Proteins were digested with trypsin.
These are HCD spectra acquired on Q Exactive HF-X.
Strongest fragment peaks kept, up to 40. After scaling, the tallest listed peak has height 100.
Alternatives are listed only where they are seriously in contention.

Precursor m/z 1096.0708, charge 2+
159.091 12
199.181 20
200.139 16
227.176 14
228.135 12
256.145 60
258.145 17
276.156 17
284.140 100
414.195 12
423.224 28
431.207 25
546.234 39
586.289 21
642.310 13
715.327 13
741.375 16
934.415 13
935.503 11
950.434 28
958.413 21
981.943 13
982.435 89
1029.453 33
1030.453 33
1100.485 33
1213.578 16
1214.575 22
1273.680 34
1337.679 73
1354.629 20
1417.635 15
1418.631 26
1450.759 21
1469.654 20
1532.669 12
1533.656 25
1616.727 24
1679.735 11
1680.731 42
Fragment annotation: 935.503: y_8, 1337.679: y_12, 1450.759: y_13 +L, 228.135: b_2 +NI, 741.375: b_7, 1273.680: y_12-CH4SO, 200.139: a_2
Interpretation: NIDGLDILPTM(+15.99)GANVYDILK (0.60)
Measured neutral mass: 2190.127 Da
Probable second peptide in the scan: LLPWFDGM(+15.99)LAANEEYFEK/2 at m/z 1095.02, with 227.176: b_2, 276.156: y_2, 423.224: y_3, 586.289: y_4, 715.327: y_5, 958.413: y_7, 1029.453: y_8, 1100.485: y_9, 1213.578: y_10, 1417.635: y_12